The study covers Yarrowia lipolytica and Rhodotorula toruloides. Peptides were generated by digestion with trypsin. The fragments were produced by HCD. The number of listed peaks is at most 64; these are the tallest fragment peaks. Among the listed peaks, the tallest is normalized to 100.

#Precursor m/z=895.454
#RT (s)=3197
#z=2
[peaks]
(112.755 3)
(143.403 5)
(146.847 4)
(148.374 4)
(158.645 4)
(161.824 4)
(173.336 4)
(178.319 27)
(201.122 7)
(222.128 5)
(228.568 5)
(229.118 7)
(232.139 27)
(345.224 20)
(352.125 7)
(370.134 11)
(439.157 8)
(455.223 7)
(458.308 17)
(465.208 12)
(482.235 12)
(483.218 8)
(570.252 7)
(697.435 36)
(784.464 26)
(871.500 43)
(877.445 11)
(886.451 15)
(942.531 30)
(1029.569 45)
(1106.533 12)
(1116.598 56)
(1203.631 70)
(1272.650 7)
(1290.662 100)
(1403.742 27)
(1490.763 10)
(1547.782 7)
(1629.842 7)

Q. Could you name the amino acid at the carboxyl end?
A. Arginine (R)

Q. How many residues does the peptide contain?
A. Its length is 20 residues.

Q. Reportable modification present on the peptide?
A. Modifications to report: none.

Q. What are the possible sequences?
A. GANGSLSSSSASSPAALIGR
Match probability: 99%

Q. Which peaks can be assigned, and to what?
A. y2+ at 232.139, y3+ at 345.224, y4+ at 458.308, y7+ at 697.435, y8+ at 784.464, y9+ at 871.500, y10+ at 942.531, y11+ at 1029.569, y12+ at 1116.598, y13+ at 1203.631, y14+ at 1290.662, y15+ at 1403.742, y16+ at 1490.763, y17+ at 1547.782, y14-H2O+ at 1272.650, b5-NH3+ at 370.134, b6-H2O+ at 482.235, b6-NH3+ at 483.218, b7-NH3+ at 570.252, precursor-H2O++ at 886.451, int SL at 201.122

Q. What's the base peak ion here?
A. m/z: 1290.662 | Ion: y14+ | Description: the last 14 residues (SSSSASSPAALIGR), charge 1+

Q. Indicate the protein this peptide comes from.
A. DNA polymerase epsilon subunit B (AAT19DRAFT_9567, A0A2T0A2I7, Rhodotorula toruloides), residues 23 to 42; it is shared, with other genes numbering 1.